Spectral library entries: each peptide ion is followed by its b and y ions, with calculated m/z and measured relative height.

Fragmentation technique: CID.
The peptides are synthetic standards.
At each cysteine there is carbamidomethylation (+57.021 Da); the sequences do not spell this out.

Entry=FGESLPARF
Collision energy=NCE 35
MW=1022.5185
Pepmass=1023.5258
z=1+
mass/charge | int | ion
--- | --- | ---
421.172 | 1 | b4
490.277 | 11 | y4
534.256 | 1 | b5
603.361 | 6 | y5
690.393 | 70 | y6
819.436 | 2 | y7
858.447 | 23 | b8
876.457 | 100 | y8

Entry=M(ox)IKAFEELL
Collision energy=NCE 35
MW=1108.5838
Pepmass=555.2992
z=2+
mass/charge | int | ion
--- | --- | ---
245.186 | 5 | y2
374.229 | 1 | y3
389.222 | 1 | b3
433.210 | 18 | b7++
481.781 | 2 | y8++
489.752 | 100 | b8++
503.271 | 1 | y4
607.327 | 2 | b5
736.370 | 4 | b6
849.472 | 2 | y7
865.412 | 39 | b7
978.496 | 11 | b8

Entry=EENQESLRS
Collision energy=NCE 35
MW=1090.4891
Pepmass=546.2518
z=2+
mass/charge | int | ion
--- | --- | ---
231.637 | 1 | y4++
259.092 | 12 | b2
262.151 | 68 | y2
360.188 | 3 | y6++
373.135 | 4 | b3
375.235 | 37 | y3
417.209 | 35 | y7++
462.267 | 100 | y4
481.731 | 12 | y8++
493.731 | 85 | b8++
501.194 | 12 | b4
591.310 | 63 | y5
630.237 | 12 | b5
717.269 | 3 | b6
719.368 | 16 | y6
830.353 | 5 | b7
833.411 | 43 | y7
962.454 | 16 | y8

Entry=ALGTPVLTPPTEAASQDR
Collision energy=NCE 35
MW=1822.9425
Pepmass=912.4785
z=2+
mass/charge | int | ion
--- | --- | ---
343.198 | 2 | b4
505.237 | 2 | y4
536.257 | 2 | y10++
539.319 | 3 | b6
576.274 | 1 | y5
647.311 | 2 | y6
652.403 | 4 | b7
741.383 | 42 | y14++
753.451 | 11 | b8
791.907 | 2 | y15++
820.418 | 2 | y16++
974.454 | 2 | y9
1071.506 | 100 | y10
1172.554 | 30 | y11
1285.638 | 11 | y12
1384.707 | 1 | y13
1481.759 | 12 | y14

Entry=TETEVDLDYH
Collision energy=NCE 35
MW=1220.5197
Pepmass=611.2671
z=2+
mass/charge | int | ion
--- | --- | ---
231.098 | 27 | b2
319.140 | 12 | y2
332.145 | 8 | b3
434.167 | 16 | y3
445.698 | 1 | y7++
461.188 | 14 | b4
496.222 | 20 | y8++
547.251 | 19 | y4
560.256 | 22 | b5
662.278 | 58 | y5
675.283 | 10 | b6
761.346 | 46 | y6
788.367 | 9 | b7
890.389 | 22 | y7
903.394 | 9 | b8
991.437 | 100 | y8
1066.458 | 2 | b9

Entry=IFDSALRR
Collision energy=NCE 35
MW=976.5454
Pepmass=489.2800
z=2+
mass/charge | int | ion
--- | --- | ---
175.119 | 17 | y1
258.174 | 2 | y4++
261.160 | 5 | b2
301.690 | 100 | y5++
331.220 | 3 | y2
359.204 | 14 | y6++
376.187 | 7 | b3
402.224 | 2 | b7++
432.738 | 20 | y7++
444.304 | 8 | y3
463.219 | 4 | b4
515.341 | 3 | y4
534.256 | 1 | b5
602.373 | 5 | y5
717.400 | 6 | y6
803.441 | 18 | b7
864.469 | 1 | y7

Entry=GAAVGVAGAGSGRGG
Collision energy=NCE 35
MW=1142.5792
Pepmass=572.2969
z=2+
mass/charge | int | ion
--- | --- | ---
200.103 | 5 | b3
289.162 | 7 | y3
299.171 | 11 | b4
346.183 | 21 | y4
356.193 | 10 | b5
423.215 | 6 | y11++
433.215 | 26 | y5
455.261 | 31 | b6
472.749 | 22 | y12++
490.237 | 65 | y6
506.270 | 79 | b13++
508.268 | 22 | y13++
526.298 | 58 | b7
534.781 | 16 | b14++
543.786 | 4 | y14++
561.274 | 16 | y7
583.320 | 10 | b8
618.295 | 100 | y8
654.357 | 39 | b9
689.333 | 68 | y9
711.378 | 21 | b10
788.401 | 13 | y10
798.410 | 18 | b11
845.422 | 46 | y11
855.432 | 6 | b12
944.491 | 4 | y12
1011.533 | 2 | b13

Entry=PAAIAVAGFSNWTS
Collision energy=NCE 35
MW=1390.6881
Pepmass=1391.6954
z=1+
mass/charge | int | ion
--- | --- | ---
424.255 | 4 | b5
507.220 | 2 | y4
523.324 | 11 | b6
594.361 | 19 | b7
651.382 | 12 | b8
741.320 | 2 | y6
798.342 | 40 | y7
869.379 | 30 | y8
885.483 | 20 | b10
968.447 | 13 | y9
999.526 | 24 | b11
1039.484 | 13 | y10
1152.568 | 9 | y11
1185.605 | 100 | b12
1223.605 | 4 | y12
1286.653 | 58 | b13

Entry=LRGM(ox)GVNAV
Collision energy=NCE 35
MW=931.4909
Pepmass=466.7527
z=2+
mass/charge | int | ion
--- | --- | ---
189.123 | 7 | y2
270.192 | 4 | b2
303.166 | 8 | y3
372.695 | 6 | b7++
402.235 | 2 | y4
408.213 | 100 | b8++
474.249 | 3 | b4
531.271 | 1 | b5
630.339 | 22 | b6
663.313 | 5 | y7
744.382 | 15 | b7
815.419 | 10 | b8

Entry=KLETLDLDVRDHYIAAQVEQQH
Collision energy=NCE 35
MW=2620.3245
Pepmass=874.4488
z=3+
mass/charge | int | ion
--- | --- | ---
371.229 | 3 | b3
412.194 | 2 | y3
541.237 | 5 | y4
585.361 | 4 | b5
640.305 | 5 | y5
649.851 | 7 | b11++
662.326 | 4 | y11++
700.388 | 10 | b6
718.381 | 8 | b12++
719.839 | 1 | y12++
768.363 | 5 | y6
797.890 | 4 | y13++
799.912 | 13 | b13++
813.472 | 4 | b7
839.401 | 15 | y7
847.424 | 100 | y14++
856.454 | 28 | b14++
891.973 | 12 | b15++
904.937 | 6 | y15++
910.438 | 19 | y8
927.491 | 14 | b16++
928.499 | 44 | b8
961.479 | 23 | y16++
991.521 | 15 | b17++
1018.993 | 19 | y17++
1023.522 | 11 | y9
1027.567 | 3 | b9
1041.055 | 18 | b18++
1075.535 | 8 | y18++
1105.576 | 21 | b19++
1126.059 | 20 | y19++
1169.605 | 20 | b20++
1183.668 | 2 | b10
1186.585 | 5 | y10
1190.580 | 25 | y20++
1233.635 | 48 | b21++
1247.122 | 10 | y21++
1298.695 | 3 | b11
1323.644 | 6 | y11

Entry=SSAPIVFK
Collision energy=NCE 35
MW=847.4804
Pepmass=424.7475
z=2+
mass/charge | int | ion
--- | --- | ---
147.113 | 14 | y1
175.071 | 32 | b2
246.108 | 10 | b3
294.181 | 7 | y2
302.197 | 10 | y5++
337.715 | 28 | y6++
381.231 | 4 | y7++
393.250 | 5 | y3
456.245 | 2 | b5
506.334 | 3 | y4
555.314 | 4 | b6
603.386 | 100 | y5
674.424 | 100 | y6
702.382 | 3 | b7
761.456 | 5 | y7

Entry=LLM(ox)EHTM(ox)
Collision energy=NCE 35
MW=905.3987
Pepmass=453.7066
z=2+
mass/charge | int | ion
--- | --- | ---
166.053 | 7 | y1
227.175 | 24 | b2
267.101 | 6 | y2
340.623 | 8 | y5++
371.184 | 7 | b6++
374.211 | 8 | b3
397.165 | 18 | y6++
404.160 | 8 | y3
503.253 | 2 | b4
533.202 | 18 | y4
640.312 | 6 | b5
680.238 | 100 | y5
741.360 | 5 | b6
793.322 | 10 | y6